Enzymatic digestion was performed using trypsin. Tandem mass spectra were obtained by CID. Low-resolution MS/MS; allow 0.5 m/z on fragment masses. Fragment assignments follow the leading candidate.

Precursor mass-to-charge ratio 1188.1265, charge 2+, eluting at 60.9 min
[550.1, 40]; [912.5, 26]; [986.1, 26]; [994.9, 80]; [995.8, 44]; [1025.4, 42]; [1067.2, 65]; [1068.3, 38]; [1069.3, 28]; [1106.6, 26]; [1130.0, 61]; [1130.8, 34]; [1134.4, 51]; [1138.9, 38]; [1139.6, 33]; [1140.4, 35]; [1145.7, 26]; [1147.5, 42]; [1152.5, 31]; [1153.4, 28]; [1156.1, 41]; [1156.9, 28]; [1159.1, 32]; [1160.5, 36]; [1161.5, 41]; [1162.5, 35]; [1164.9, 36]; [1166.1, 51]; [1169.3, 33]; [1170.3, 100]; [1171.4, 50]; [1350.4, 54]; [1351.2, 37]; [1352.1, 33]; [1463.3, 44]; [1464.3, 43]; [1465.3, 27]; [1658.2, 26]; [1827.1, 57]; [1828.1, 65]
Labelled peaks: b9 (912.5) | y18-H2O++ or y18-NH3++ (986.1) | y18++ (994.9) | b10 (1025.4) | y9 (1067.2) | y9 iso1 (1068.3) | y12 (1350.4) | y12 iso1 (1351.2) | y13 (1463.3) | y13 iso1 (1464.3)
Possible peptides:
  SVAEPLLSDLPSVPRPEEPQSK, 0.60
Precursor neutral mass: 2374.238 Da